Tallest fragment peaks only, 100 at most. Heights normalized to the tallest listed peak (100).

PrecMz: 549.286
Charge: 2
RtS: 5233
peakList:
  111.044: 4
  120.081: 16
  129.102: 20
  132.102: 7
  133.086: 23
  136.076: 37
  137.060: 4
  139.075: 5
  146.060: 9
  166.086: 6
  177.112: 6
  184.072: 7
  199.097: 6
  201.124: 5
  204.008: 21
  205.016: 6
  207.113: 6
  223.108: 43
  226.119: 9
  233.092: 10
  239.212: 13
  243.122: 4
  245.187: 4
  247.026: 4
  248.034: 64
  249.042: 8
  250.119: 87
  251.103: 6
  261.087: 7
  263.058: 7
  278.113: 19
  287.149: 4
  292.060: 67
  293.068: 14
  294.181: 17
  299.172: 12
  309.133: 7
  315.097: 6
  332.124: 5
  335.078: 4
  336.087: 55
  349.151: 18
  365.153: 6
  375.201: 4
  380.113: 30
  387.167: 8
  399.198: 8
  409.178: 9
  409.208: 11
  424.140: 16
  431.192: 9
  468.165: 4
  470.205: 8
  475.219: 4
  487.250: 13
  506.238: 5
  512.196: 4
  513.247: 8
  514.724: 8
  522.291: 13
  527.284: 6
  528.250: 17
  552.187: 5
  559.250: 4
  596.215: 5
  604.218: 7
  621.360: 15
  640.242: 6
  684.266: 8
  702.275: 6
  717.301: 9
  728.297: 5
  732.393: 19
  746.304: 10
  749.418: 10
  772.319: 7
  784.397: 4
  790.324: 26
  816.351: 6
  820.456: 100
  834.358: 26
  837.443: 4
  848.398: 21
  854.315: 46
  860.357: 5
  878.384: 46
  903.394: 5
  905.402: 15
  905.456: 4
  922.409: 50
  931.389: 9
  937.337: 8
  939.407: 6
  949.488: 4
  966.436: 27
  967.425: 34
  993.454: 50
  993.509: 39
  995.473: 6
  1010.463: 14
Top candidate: NYAQVLDKF (secure)
Calculated monoisotopic mass: 1096.5553 Da | Intensity explained: 26% | Protein: Arf-GAP with SH3 domain, ANK repeat and PH domain-containing protein 1 (ASAP1, Q9ULH1) | Location: 94-102 | Protein's organism: Homo sapiens
Explained peaks: 120.08 [immonium F]; 136.08 [immonium Y]; 166.09 [y1]; 250.12 [a2]; 261.09 [b2-NH3]; 278.11 [b2]; 294.18 [y2]; 299.17 [int(AQV)]; 332.12 [b3-NH3]; 349.15 [b3]; 409.21 [y3]; 522.29 [y4]; 559.25 [b5-NH3]; 621.36 [y5]; 732.39 [y6-NH3]; 749.42 [y6]; 820.46 [y7]

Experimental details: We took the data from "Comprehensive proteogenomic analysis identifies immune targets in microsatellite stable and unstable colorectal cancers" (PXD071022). Source organism: Homo sapiens. Conditions of this sample: material: primary tumor tissue (colon); clinical group: mucinous adenocarcinoma; extract: HLA class I peptides (W6/32 immunoprecipitation). Protease digestion: not performed. Instrument: Orbitrap Ascend.